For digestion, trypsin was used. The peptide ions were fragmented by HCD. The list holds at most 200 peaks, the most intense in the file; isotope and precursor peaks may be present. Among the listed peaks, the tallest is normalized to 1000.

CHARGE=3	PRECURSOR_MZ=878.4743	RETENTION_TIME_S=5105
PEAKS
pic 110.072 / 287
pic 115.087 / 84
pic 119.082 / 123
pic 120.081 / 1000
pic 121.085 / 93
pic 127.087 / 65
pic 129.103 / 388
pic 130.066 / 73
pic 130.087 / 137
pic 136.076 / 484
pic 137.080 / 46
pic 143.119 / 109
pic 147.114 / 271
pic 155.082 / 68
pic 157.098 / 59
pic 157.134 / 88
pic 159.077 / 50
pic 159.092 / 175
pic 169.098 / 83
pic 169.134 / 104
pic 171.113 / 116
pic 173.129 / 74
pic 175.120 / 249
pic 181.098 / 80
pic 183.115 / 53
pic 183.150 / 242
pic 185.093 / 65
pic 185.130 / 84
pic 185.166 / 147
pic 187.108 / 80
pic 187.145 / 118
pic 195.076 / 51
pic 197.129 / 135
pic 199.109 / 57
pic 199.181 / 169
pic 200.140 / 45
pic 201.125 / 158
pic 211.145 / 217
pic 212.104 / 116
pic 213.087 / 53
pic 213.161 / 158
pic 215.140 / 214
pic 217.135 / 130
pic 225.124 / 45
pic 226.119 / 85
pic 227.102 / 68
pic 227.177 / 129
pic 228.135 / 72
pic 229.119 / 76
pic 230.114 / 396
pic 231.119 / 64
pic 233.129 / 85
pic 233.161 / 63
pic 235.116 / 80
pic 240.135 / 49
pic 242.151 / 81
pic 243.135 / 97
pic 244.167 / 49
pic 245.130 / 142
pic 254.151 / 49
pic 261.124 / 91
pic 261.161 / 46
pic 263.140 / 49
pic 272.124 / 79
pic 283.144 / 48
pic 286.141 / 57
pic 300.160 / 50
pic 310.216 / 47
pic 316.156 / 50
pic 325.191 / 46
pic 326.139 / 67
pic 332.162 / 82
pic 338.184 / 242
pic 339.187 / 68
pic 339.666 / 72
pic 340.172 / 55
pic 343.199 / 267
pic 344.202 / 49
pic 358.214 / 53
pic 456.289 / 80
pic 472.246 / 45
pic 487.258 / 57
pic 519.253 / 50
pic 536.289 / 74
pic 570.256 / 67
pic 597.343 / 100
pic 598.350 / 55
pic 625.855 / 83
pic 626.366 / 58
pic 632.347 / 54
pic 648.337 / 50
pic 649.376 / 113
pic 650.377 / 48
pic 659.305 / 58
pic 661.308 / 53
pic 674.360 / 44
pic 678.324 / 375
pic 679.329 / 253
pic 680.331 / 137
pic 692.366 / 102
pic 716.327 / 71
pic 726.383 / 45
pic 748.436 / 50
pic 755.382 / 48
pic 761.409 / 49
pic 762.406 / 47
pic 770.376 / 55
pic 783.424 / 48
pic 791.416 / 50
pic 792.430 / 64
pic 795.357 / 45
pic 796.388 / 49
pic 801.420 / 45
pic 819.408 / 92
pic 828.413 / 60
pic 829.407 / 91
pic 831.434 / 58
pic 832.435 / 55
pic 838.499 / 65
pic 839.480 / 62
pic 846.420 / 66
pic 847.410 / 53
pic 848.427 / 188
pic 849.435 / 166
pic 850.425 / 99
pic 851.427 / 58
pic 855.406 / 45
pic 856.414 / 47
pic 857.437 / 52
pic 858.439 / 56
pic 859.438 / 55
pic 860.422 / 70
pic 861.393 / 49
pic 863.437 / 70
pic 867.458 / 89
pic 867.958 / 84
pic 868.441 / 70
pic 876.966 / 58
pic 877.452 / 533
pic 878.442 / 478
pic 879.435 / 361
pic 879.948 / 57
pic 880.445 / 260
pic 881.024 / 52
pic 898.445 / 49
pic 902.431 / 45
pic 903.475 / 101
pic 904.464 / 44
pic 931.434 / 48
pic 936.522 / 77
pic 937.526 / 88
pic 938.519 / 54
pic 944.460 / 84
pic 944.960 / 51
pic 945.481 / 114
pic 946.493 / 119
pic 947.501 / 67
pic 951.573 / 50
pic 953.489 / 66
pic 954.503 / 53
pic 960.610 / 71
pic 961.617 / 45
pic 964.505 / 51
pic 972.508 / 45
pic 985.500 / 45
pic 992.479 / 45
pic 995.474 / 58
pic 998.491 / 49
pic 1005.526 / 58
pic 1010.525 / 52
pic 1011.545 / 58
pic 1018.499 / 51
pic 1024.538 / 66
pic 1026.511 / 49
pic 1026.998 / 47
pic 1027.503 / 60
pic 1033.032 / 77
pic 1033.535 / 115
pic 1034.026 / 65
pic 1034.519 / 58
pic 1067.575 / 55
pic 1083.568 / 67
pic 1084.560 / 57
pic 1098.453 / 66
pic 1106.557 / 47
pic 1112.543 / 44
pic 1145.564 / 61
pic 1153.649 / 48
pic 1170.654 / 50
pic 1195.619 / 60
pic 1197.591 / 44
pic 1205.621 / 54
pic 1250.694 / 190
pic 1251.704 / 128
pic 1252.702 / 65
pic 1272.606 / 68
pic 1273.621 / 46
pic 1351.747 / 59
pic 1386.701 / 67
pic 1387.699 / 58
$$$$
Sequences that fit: {"TQLLIPYAPHILQFLDSIYMEK": "90%"}
Monoisotopic mass: 2632.3975 Da
Mass error: +1.4 ppm
Precursor neutral mass: 2632.401 Da
Peak assignments: 110.072 -> immonium H | 120.081 -> immonium F | 121.085 -> immonium F isotope | 129.103 -> y1-H2O | 130.066 -> y2-NH3++ | 130.087 -> y1-NH3 | 136.076 -> immonium Y | 137.080 -> immonium Y isotope | 147.114 -> y1 | 212.104 -> b2-H2O | 213.087 -> b2-NH3 | 230.114 -> b2 | 231.119 -> b2 isotope | 325.191 -> b3-H2O | 332.162 -> PYA internal | 343.199 -> b3 | 344.202 -> b3 isotope | 456.289 -> b4 | 570.256 -> y4 | 770.376 -> y6 | 858.439 -> y14-H2O++ | 867.458 -> y14++ | 867.958 -> y14++ isotope | 998.491 -> y8 | 1033.032 -> y17++ | 1033.535 -> y17++ isotope | 1145.564 -> y9 | 1386.701 -> y11 | 1387.699 -> y11 isotope